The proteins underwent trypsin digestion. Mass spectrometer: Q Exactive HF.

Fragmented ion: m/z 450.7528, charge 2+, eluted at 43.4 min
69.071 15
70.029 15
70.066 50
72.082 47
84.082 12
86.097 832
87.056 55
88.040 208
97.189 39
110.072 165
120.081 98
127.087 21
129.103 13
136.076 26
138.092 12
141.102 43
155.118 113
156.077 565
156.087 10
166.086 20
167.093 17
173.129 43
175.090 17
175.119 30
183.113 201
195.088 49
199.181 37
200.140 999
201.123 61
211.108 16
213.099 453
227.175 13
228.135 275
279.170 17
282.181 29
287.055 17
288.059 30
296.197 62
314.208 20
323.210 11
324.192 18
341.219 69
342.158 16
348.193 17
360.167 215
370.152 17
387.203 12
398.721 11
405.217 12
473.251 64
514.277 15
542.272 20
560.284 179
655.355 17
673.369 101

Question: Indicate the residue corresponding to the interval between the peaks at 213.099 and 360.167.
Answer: Gap of 147.068 observed, consistent with residue mass 147.068 for phenylalanine (F).

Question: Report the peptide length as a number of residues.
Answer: Its length is 8 residues.

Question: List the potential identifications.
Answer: NLISLFGH (99%)

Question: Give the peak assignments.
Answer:
m/z 86.097: immonium L/I
m/z 87.056: a1
m/z 110.072: immonium H
m/z 120.081: immonium F
m/z 156.077: y1
m/z 173.129: IS-CO internal
m/z 183.113: IS-H2O internal
m/z 195.088: y2-H2O
m/z 199.181: LI-CO internal
m/z 200.140: a2
m/z 201.123: IS internal
m/z 211.108: b2-NH3
m/z 213.099: y2
m/z 227.175: LI internal
m/z 228.135: b2
m/z 296.197: LIS-H2O internal
m/z 314.208: LIS internal
m/z 323.210: b3-H2O
m/z 324.192: b3-NH3
m/z 341.219: b3
m/z 342.158: y3-H2O
m/z 348.193: SLF internal
m/z 360.167: y3
m/z 405.217: SLFG internal
m/z 473.251: y4
m/z 542.272: y5-H2O
m/z 560.284: y5
m/z 655.355: y6-H2O
m/z 673.369: y6

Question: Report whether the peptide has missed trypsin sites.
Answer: The peptide contains none.